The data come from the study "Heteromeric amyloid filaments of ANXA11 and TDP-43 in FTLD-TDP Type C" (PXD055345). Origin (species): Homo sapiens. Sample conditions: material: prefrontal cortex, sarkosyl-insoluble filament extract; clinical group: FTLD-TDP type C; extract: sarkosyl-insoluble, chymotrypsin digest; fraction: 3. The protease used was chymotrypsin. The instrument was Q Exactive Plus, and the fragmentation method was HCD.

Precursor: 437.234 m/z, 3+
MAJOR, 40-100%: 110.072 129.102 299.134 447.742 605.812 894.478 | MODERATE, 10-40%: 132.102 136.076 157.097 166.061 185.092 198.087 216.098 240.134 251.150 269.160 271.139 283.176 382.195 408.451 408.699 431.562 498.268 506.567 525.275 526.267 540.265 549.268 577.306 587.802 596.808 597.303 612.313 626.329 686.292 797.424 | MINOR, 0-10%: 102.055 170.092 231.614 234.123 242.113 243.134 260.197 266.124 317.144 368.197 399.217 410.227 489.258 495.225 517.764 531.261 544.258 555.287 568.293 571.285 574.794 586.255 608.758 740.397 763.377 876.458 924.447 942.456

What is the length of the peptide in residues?
Length: 14 residues.

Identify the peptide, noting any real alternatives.
VGGTTPGKGGQTHL
Estimated probability: 99%

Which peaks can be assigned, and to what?
- 110.07: imm H
- 129.10: a2
- 132.10: y1
- 157.10: b2
- 198.09: int(GGT-H2O)
- 216.10: int(GGT)
- 251.15: y2-H2O
- 269.16: y2
- 283.18: int(PGK)
- 317.14: int(GGTT)
- 399.22: y8^2
- 431.56: p-NH3^3
- 447.74: y9^2
- 489.26: y10-H2O^2
- 498.27: y4
- 525.28: int(PGKGGQ)
- 555.29: y5
- 568.29: y12-H2O^2
- 577.31: y12^2
- 596.81: y13-H2O^2
- 597.30: y13-NH3^2
- 605.81: y13^2
- 612.31: y6
- 740.40: y7
- 797.42: y8
- 894.48: y9